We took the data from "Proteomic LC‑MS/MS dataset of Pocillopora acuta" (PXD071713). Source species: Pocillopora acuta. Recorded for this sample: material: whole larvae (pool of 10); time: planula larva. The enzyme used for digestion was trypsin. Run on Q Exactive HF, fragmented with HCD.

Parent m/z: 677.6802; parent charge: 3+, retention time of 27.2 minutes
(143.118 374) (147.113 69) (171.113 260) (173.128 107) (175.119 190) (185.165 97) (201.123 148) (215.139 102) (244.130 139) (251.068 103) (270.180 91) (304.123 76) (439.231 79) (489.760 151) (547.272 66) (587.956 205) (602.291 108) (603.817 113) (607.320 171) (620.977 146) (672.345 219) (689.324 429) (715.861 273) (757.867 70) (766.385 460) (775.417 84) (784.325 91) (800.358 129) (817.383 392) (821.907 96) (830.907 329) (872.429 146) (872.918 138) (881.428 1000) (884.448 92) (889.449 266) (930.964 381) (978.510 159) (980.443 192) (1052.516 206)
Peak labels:
ion	m/z
a2	143.12
b2	171.11
int. VT-CO	173.13
y1	175.12
int. VT	201.12
b3	270.18
int. TSHL	439.23
y8 2+	489.76
y9 2+	547.27
y15 3+	587.96
y10 2+	603.82
y16 3+	620.98
y11 2+	672.35
y12 2+	715.86
y13-NH3 2+	757.87
y13 2+	766.39
y14-H2O 2+	821.91
y14 2+	830.91
y15-H2O 2+	872.43
y15-NH3 2+	872.92
y15 2+	881.43
y16 2+	930.96
y8	978.51
Assignment: GLVTETSHLDSNEGIRFR
Reliability: 99%
PTMs: none; Molecular formula: C86H139N27O30; Precursor error: +0.3 ppm; Backbone bonds with an ion: 10 of 17; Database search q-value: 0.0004; Neutral mass: 2030.019 Da; Residues whose order the peaks leave open: G1-L2, S11-F17